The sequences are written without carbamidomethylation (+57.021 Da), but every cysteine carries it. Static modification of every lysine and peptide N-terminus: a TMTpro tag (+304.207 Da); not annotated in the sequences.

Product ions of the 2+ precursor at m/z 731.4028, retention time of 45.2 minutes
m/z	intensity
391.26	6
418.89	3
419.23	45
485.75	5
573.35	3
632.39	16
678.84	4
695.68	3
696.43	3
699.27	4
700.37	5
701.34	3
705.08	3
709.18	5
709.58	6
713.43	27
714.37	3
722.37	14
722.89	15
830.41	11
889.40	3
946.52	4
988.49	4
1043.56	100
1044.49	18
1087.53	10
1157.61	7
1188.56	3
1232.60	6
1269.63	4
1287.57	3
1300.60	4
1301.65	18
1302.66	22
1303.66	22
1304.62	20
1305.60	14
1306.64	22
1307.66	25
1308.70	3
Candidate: NPGGAESAVTVR
Est. probability: 99%
Elemental formula: C55[13C]7H105N17[15N]2O21
Calculated monoisotopic mass: 1460.7908 Da
Explained intensity: 49%
Bond coverage: 9 of 11
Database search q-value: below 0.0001
Stretches of unproven order: G4-A5, S7-A8
What each peak is: a1 (391.26); b1 (419.23); b3 (573.35); y6 (632.39); b5 (701.34); p-H2O(2+) (722.37); b6 (830.41); y10 (946.52); b8 (988.49); y11 (1043.56); y11+i (1044.49); b9 (1087.53); b10 (1188.56); b11-H2O (1269.63); b11 (1287.57)

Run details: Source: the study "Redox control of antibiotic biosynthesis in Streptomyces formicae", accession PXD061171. The sample was obtained from Streptomyces formicae. Sample details: material: whole-cell biomass; medium: SFM agar; time: 5 days growth. The digesting enzyme was trypsin. The peptide ions were fragmented by CID; the mass spectrometer was Orbitrap Eclipse. Expect fragment mass errors of up to 0.5 m/z.